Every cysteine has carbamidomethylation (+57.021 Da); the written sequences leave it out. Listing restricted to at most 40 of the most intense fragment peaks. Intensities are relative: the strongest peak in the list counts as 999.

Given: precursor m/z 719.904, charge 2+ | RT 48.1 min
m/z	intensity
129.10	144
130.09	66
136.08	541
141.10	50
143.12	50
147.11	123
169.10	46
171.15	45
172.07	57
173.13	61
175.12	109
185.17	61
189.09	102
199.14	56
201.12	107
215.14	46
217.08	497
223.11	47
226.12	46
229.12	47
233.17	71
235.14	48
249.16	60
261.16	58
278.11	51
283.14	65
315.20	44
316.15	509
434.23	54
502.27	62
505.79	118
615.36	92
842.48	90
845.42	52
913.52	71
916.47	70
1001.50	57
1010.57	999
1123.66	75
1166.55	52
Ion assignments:
ion	m/z
y1 +R	175.12
y4 +QAQ	502.27
y5 +L	615.36
y7 +NL	842.48
y8 +A	913.52
y9 +P	1010.57
y9^2	505.79
y10 +L	1123.66
b2 +SE	217.08
b3 +V	316.15
a2	189.09
int(PA-28)	141.10
int(PA)	169.10
int(EV-28)	201.12
int(EV)	229.12
int(PAN)	283.14
Leading candidate: SEVLPANLLQAQR
How sure: near certain, 99%
Mods: none
Molecular formula: C62H107N19O20
Calculated monoisotopic mass: 1437.7940 Da
Bonds covered: 8 of 12
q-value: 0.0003

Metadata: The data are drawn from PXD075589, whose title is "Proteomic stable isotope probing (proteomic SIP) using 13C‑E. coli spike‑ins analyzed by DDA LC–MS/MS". Sample conditions: organism: mouse gut microbiome with Escherichia coli spike-in; material: feces peptides spiked with E. coli peptides; treatment: 13C-labeled E. coli peptide spike-in; dose: 2 atom% 13C. Enzymatic digestion was performed using trypsin. Run on Orbitrap Fusion, fragmented with HCD.